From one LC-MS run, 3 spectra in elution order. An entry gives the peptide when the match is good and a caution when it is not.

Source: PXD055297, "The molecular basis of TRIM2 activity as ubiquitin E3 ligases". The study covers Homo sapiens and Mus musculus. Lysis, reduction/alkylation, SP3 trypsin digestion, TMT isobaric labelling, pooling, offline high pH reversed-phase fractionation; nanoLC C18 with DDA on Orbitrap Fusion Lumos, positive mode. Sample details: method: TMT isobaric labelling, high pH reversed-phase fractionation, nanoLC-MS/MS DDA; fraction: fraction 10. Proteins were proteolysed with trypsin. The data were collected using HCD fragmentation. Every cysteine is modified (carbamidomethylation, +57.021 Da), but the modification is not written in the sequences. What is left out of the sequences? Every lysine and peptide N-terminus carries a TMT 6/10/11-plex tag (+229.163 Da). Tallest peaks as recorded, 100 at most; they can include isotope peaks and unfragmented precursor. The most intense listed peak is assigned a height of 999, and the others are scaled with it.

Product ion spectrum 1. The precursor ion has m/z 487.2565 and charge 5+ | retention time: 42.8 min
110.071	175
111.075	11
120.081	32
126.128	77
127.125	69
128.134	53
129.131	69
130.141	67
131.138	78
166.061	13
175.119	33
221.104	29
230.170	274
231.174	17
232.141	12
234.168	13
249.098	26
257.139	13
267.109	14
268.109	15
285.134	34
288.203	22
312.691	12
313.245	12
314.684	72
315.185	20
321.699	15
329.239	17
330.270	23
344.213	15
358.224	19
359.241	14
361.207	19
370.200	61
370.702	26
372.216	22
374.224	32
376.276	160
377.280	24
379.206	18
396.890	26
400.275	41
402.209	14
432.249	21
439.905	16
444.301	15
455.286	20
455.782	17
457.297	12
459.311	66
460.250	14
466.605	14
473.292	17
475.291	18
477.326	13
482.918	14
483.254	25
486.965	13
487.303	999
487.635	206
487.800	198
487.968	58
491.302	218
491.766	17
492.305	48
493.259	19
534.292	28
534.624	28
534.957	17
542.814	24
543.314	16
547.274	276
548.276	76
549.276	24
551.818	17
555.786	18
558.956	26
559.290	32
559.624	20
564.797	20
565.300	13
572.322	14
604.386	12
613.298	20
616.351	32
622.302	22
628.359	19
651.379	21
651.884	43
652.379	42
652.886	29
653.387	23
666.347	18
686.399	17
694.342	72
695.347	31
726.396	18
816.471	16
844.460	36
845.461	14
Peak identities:
y1+ 376.28
y2+ 491.30
y3+ 628.36
y3++ 314.68
y4++ 379.21
y6++ 493.26
y8++ 622.30
y9+++ 534.29
b1+ 361.21
b2+ 432.25
b3+ 547.27
b4+ 694.34
b6+++ 396.89
b7+++ 439.91
b8+++ 482.92
b10+++ 558.96
y2-H2O+ 473.29
y4-H2O++ 370.20
y8-H2O++ 613.30
a4+ 666.35
internal EH-H2O 249.10
internal FH-CO 257.14
internal EH 267.11
internal FH 285.13
internal KE-CO 459.31
internal KE 487.30
internal KEE 616.35
imm. H 110.07
imm. F 120.08
intact tag 230.17
reporter ion 126.13
reporter ion 127.13
reporter ion 128.13
reporter ion 129.13
reporter ion 130.14
reporter ion 131.14
imm. H iso1 111.08
intact tag iso1 231.17
y3++ iso1 315.19
y4-H2O++ iso1 370.70
y1+ iso1 377.28
b8+++ iso1 483.25
y2+ iso1 492.31
y9+++ iso1 534.62
y9+++ iso2 534.96
b3+ iso1 548.28
b3+ iso2 549.28
b10+++ iso1 559.29
b10+++ iso2 559.62
b4+ iso1 695.35
Assignment: MADFHKEELDEHDK as its M+1 isotope
Conf.: 99%
Modifications: only the fixed ones
Chemical formula: C98[13C]12H170N23[15N]3O33S
Cleavages seen: 12 of 13

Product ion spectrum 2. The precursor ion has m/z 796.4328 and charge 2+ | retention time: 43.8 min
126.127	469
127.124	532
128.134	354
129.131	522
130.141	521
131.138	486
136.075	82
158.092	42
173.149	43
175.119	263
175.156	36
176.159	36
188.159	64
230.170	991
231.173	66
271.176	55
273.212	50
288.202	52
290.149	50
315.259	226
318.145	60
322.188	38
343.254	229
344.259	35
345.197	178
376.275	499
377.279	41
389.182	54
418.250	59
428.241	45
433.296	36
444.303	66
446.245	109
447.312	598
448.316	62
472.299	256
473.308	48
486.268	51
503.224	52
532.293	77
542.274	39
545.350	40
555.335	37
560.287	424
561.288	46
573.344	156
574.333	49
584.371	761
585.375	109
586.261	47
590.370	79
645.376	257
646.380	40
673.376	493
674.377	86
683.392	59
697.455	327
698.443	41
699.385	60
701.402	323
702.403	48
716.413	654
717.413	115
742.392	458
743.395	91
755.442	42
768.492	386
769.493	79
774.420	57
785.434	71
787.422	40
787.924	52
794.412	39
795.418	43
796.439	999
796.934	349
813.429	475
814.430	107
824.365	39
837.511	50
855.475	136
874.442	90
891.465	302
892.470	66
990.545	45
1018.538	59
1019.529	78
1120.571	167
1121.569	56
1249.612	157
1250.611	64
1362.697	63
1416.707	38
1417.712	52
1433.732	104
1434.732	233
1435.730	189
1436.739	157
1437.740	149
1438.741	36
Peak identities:
y1+ 175.12
y2+ 288.20
y5+ 574.33
y7+ 794.41
y8+ 891.47
y9+ 1019.53
y10+ 1120.57
y11+ 1249.61
b1+ 343.25
b2+ 472.30
b3+ 573.34
b4+ 701.40
b6+ 855.48
b7+ 1018.54
y1-NH3+ 158.09
y2-NH3+ 271.18
y4-NH3+ 486.27
y8-NH3+ 874.44
b3-H2O+ 555.34
b4-H2O+ 683.39
a1+ 315.26
a2+ 444.30
a3+ 545.35
a7+ 990.55
precursor-H2O++ 787.42
precursor-NH3++ 787.92
precursor++ 796.44
internal PGY 318.15
internal PGYA 389.18
internal PGYAN 503.22
imm. Y 136.08
intact tag 230.17
reporter ion 126.13
reporter ion 127.12
reporter ion 128.13
reporter ion 129.13
reporter ion 130.14
reporter ion 131.14
intact tag iso1 231.17
b1+ iso1 344.26
b4+ iso1 702.40
precursor++ iso1 796.93
y8+ iso1 892.47
y10+ iso1 1121.57
y11+ iso1 1250.61
Assignment: IQ[Deamidated]TQPGYANTLR
Conf.: 99%
Modifications: deamidation on Q2
Chemical formula: C67[13C]4H115N18[15N]O22
Cleavages seen: 9 of 11

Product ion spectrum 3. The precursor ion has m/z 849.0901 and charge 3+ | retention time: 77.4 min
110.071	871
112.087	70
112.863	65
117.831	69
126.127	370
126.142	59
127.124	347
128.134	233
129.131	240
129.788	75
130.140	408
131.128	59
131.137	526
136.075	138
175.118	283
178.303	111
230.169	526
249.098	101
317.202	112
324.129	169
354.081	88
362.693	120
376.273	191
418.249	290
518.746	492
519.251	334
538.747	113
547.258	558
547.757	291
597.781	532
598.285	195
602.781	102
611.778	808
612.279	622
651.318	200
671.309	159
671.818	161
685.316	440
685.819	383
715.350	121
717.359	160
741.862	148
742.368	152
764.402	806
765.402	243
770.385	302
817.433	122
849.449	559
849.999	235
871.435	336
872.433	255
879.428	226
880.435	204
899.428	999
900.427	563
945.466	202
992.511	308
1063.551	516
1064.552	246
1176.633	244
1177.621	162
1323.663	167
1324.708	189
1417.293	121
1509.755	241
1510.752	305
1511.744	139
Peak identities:
y1+ 175.12
y6+ 651.32
y7+ 764.40
y8+ 879.43
y9+ 992.51
y10+ 1063.55
y11+ 1176.63
y14+ 1509.76
b1+ 317.20
b2+ 418.25
b6+ 770.39
b7+ 899.43
b8++ 518.75
b9++ 547.26
b10++ 611.78
b11++ 685.32
a7+ 871.44
internal EHG 324.13
imm. H 110.07
imm. R-NH3 112.09
intact tag 230.17
reporter ion 126.13
reporter ion 127.12
reporter ion 128.13
reporter ion 129.13
reporter ion 130.14
reporter ion 131.14
b8++ iso1 519.25
b9++ iso1 547.76
b10++ iso1 612.28
b11++ iso1 685.82
y7+ iso1 765.40
a7+ iso1 872.43
y8+ iso1 880.44
b7+ iso1 900.43
y10+ iso1 1064.55
y14+ iso1 1510.75
y14+ iso2 1511.74
Assignment: STPD[Dehydrated]GTEHGEFLALDLGGTNFR
Conf.: 55%
Runners-up: STPDGT[Dehydrated]EHGEFLALDLGGTNFR - 30%